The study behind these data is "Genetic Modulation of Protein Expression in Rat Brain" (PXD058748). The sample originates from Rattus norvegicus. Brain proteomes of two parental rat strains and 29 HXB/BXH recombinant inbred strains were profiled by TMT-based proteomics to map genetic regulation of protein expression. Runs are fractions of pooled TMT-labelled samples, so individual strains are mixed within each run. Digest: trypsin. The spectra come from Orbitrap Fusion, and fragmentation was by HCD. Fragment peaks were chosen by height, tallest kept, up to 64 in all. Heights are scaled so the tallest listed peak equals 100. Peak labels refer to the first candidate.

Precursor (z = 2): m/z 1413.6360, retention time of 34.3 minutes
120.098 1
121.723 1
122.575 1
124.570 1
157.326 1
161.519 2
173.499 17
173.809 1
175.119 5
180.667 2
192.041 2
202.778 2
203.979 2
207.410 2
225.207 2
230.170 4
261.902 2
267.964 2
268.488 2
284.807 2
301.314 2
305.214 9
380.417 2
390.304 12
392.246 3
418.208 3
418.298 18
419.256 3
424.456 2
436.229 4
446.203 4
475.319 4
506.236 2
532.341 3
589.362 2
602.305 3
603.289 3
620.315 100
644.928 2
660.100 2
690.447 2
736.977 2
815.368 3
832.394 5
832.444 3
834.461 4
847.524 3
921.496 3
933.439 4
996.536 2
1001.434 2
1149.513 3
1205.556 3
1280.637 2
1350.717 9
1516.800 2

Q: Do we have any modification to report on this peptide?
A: Yes. On the peptide: a TMTpro tag on the N-terminus.

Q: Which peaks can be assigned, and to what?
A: 175.12 (y1 +R) | 436.23 (y4 +GGF) | 620.32 (y6 +PS) | 832.39 (y8 +PD) | 933.44 (y9 +T) | 1149.51 (y11 +SE) | 418.30 (b1 +(tmtpro)-I) | 475.32 (b2 +G) | 532.34 (b3 +G) | 589.36 (b4 +G) | 832.44 (b7 +GGE) | 1205.56 (b10 +EED) | 506.24 (y5-NH3) | 602.31 (y6-H2O) | 603.29 (y6-NH3) | 815.37 (y8-NH3) | 390.30 (a1) | 446.20 (internal PSGGF) | 305.21 (intact tag)

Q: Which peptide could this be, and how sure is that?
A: (tmtpro)-IGGGGGEEEDSQQESETPDPSGGFR (99%)

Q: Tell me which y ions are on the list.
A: y1, y4, y6, y8, y9 and y11.

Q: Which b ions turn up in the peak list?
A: b1, b2, b3, b4, b7 and b10.